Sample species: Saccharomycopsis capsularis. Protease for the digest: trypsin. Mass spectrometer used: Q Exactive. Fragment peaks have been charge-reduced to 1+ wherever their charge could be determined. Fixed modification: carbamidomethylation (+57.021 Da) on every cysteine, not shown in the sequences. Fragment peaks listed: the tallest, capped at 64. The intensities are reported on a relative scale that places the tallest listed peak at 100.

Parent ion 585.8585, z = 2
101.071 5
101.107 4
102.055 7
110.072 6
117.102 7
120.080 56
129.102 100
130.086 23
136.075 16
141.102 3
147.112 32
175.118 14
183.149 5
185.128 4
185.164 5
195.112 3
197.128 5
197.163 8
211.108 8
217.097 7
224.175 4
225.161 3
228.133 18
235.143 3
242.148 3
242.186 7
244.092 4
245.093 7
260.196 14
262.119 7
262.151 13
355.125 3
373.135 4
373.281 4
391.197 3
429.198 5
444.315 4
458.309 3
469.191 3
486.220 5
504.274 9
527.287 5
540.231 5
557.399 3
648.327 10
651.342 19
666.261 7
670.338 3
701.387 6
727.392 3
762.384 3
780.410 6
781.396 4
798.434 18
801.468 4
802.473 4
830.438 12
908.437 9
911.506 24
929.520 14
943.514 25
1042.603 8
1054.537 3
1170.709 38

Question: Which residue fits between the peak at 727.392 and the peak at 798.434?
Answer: Gap of 71.042 observed, consistent with residue mass 71.037 for alanine (A).

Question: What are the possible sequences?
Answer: NEKLEIALIK
Chance of being right: 99%
Could also be: none

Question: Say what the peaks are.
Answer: y1-H2O = 129.102; precursor = 1170.709; y1 = 147.112; b8 = 911.506; y1-NH3 = 130.086; b7 = 798.434; y2 = 260.196; imm E = 102.055; y2-H2O = 242.186; y3 = 373.281; imm K = 101.107; b2 = 244.092; y4 = 444.315; y5 = 557.399; b6 = 727.392